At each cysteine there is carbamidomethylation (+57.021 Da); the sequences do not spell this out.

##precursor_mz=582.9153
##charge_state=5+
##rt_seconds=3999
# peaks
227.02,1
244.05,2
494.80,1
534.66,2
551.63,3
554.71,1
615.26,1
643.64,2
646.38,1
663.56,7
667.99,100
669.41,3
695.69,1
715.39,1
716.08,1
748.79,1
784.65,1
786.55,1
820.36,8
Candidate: DQPITLVVTKKDGSVVEIPCKHTMSK
Chance of being right: 60%
Peak labels:
551.63,y9²⁺
244.05,b2
667.99,b6 or b19-H2O³⁺

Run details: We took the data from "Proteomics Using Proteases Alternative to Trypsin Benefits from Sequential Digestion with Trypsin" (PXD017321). Organism: Schizosaccharomyces pombe OY26. Recorded for this sample: strain: oy26; material: whole cell lysate; extract: in-gel digest with AspN. The protein sample was treated with Asp-N for digestion. Mass spectrometer: LTQ Orbitrap Elite. Fragmentation method: CID. Fragment m/z values are accurate only to about 0.5.